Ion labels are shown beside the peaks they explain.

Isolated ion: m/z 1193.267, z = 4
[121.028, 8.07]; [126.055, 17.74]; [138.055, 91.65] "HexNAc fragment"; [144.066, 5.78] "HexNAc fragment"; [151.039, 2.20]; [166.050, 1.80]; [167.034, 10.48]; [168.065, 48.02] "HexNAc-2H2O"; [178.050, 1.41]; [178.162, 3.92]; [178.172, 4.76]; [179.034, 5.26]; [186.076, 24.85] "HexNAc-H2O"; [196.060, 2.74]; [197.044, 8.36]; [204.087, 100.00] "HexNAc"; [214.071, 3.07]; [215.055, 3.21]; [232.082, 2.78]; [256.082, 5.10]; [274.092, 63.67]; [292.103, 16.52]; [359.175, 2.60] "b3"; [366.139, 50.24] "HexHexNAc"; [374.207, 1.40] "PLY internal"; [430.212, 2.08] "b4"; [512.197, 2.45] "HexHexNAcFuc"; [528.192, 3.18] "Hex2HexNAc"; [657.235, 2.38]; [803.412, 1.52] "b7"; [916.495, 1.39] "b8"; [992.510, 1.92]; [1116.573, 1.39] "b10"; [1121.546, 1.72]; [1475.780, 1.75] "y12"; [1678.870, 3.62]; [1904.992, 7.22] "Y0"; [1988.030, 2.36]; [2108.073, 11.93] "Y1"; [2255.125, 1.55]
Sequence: LMNAPLYLAEWQNITK, glycosylated (about 2864 Da of glycan, composition uncertain), taking the precursor as the M+1 isotope peak
P(correct): 0.90
Measured neutral mass: 4769.039 Da

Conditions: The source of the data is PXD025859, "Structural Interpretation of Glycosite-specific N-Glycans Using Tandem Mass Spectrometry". Sample details: organism: Mus musculus; material: brain; treatment: untreated; extract: C18 desalting, MAX then HILIC glycopeptide enrichment. Proteins were digested with trypsin. Instrument: Orbitrap Fusion Lumos, HCD.